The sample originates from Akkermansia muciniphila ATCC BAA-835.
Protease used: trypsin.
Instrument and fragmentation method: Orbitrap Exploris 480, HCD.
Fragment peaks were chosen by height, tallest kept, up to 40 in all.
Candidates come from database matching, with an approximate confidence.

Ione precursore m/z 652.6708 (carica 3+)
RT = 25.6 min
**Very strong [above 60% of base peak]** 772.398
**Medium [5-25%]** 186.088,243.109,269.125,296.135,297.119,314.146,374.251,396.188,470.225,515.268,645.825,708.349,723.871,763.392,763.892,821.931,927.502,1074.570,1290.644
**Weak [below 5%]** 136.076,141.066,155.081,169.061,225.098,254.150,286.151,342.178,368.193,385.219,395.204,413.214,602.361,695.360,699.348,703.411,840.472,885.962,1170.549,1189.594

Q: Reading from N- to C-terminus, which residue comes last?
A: K, that is, lysine.

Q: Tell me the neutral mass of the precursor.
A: The neutral mass is 1954.991 Da, from (m/z − 1.00728) × 3.

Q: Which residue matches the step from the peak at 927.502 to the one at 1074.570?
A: The separation is 147.068, consistent with phenylalanine (F) at residue mass 147.068.

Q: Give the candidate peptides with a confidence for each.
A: ANGAVPGVTDFSHTLDRAK - 99%

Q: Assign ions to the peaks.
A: 374.251 = y3+, 602.361 = y5+, 703.411 = y6+, 840.472 = y7+, 927.502 = y8+, 1074.570 = y9+, 1189.594 = y10+, 1290.644 = y11+, 645.825 = y11++, 695.360 = y12++, 723.871 = y13++, 772.398 = y14++, 821.931 = y15++, 885.962 = y17++, 186.088 = b2+, 243.109 = b3+, 314.146 = b4+, 413.214 = b5+, 763.392 = y14-H2O++, 169.061 = b2-NH3+, 225.098 = b3-H2O+, 296.135 = b4-H2O+, 297.119 = b4-NH3+, 395.204 = b5-H2O+, 396.188 = b5-NH3+, 286.151 = a4+, 385.219 = a5+, 155.081 = internal PG, 254.150 = internal VPG, 342.178 = internal NGAV, 470.225 = internal PGVTD, 763.892 = y14-H2O++ iso1

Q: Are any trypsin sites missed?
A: The missed-cleavage count is 1, with no cut after R17.

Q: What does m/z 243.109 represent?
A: Peak at m/z 243.109, assigned b3+: the first 3 residues (ANG), charge 1+.